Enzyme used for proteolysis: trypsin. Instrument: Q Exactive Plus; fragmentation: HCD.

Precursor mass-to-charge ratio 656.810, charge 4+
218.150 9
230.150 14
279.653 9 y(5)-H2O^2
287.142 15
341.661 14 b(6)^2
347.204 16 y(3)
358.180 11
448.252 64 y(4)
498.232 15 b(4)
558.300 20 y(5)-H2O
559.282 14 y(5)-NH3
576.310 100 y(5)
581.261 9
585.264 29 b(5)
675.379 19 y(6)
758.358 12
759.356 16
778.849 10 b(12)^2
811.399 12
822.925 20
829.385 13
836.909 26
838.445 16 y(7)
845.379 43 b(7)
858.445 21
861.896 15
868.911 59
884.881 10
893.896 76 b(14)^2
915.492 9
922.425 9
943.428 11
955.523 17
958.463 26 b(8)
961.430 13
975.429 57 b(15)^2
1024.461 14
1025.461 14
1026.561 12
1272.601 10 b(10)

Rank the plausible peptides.
1) RPEDSPYLWQHM(ox)TEYVQTTAR [very strong]

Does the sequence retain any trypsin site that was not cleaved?
The peptide contains none.

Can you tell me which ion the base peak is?
m/z 576.310 is labelled y(5), which refers to the last 5 residues (QTTAR), charge 1+.

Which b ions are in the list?
b4, b5, b6, b7, b8, b10, b12, b14 and b15.

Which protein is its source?
Glycogen debranching enzyme (CG9485-RB, C7LAB1), residues 630 to 650 (not unique: other genes encoding it, 3).